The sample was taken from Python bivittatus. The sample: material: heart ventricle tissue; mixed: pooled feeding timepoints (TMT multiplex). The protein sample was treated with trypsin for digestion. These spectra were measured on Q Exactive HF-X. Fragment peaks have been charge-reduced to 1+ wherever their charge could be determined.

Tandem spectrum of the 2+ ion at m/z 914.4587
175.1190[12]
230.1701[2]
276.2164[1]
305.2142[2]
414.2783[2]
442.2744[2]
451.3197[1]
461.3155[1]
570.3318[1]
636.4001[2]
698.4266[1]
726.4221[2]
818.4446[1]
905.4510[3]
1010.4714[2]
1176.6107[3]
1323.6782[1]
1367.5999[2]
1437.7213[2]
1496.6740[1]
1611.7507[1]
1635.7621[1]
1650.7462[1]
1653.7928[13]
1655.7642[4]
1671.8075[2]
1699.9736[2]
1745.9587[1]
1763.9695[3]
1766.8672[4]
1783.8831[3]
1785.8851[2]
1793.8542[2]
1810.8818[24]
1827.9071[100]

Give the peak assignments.
175.1190 (y1) | 1010.4714 (y8) | 1367.5999 (y11) | 461.3155 (b1) | 818.4446 (b4) | 1176.6107 (b7) | 1323.6782 (b8) | 1437.7213 (b9) | 1653.7928 (b11) | 905.4510 (parent-H2O^2) | 1827.9071 (parent) | 305.2142 (intact tag)

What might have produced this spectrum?
[TMTpro]-RNNEMVQFNTDR, 0.99